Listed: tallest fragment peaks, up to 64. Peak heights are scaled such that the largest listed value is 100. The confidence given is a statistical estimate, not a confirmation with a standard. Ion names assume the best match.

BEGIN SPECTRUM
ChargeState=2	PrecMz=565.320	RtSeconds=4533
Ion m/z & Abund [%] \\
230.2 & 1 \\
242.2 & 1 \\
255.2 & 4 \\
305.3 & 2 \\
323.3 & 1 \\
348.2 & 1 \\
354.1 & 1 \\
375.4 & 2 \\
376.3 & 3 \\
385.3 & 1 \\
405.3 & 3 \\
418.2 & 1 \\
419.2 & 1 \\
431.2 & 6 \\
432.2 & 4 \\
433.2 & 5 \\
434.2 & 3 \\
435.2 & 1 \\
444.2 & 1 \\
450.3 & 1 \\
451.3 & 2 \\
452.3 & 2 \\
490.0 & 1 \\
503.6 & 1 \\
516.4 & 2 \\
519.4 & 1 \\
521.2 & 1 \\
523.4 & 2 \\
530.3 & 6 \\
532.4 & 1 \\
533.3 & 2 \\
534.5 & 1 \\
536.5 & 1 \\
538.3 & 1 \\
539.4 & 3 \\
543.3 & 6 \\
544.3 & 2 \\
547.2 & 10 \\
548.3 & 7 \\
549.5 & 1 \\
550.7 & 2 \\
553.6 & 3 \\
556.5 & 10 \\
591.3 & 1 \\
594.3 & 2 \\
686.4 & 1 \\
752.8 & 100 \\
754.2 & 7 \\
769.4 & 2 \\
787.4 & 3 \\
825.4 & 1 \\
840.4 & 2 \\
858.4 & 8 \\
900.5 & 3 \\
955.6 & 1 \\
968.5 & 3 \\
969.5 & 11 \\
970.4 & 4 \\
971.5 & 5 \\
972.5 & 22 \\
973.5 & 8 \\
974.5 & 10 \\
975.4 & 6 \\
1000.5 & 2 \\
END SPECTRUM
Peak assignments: 376.3 (b1 +(+304.21)-A), 539.4 (b2 +Y), 787.4 (b4 +FT), 858.4 (b5 +A), 255.2 (y2-NH3), 556.5 (precursor-H2O++)
Ranked matches: {"(+304.21)-AYFTAPR": "90%"}
Mods: a TMTpro tag on the N-terminus
Elemental formula: C47[13C]7H81N11[15N]2O13
Monoisotopic mass: 1128.6252 Da
Matched intensity: 10%
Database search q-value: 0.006
From protein: General transcription factor 3C polypeptide 2 (GTF3C2, Q8WUA4)
Position in protein: 698-704
Taxon: Homo sapiens
Observed mass: 1128.625 Da
Residues whose order the peaks leave open: F3-T4, P6-R7

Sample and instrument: The sample comes from Homo sapiens. Recorded for this sample: strain: HEK293; material: streptavidin pulldown of cell lysate; extract: biotinylated proteins (BASU proximity labelling, streptavidin enrichment); mixed conditions: ZIKV sfRNA-BoxB or control RNA motif, Zika virus or mock infection. The sample was digested using trypsin. Run on Q Exactive HF, fragmented with CID. Fragment tolerance: 0.5 m/z.